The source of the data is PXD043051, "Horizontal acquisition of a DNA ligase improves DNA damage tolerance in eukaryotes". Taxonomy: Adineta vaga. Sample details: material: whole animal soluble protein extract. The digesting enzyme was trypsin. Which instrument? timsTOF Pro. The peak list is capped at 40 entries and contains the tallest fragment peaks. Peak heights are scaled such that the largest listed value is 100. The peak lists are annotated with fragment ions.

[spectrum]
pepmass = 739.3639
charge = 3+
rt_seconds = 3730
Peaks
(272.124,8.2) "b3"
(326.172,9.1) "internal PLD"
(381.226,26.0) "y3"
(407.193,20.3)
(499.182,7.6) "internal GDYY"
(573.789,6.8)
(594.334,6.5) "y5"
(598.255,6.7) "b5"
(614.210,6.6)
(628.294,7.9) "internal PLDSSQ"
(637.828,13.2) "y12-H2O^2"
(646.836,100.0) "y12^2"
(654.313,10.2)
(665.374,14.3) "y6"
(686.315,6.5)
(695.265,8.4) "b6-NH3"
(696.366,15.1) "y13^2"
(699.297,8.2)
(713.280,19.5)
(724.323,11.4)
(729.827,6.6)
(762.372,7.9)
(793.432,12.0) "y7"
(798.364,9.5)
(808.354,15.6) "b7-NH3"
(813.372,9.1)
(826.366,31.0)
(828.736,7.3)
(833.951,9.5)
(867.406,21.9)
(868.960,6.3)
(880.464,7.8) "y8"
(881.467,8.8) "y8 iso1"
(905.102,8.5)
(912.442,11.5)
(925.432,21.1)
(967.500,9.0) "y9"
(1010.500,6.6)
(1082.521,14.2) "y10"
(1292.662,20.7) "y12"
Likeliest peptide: VGDYYNLVPLDSSQANVPHK (confidence 90%)
Mods: none | Monoisotopic mass: 2215.0909 Da | Precursor mass error: -9.5 ppm | Intensity explained: 56% | Bonds covered: 11 of 19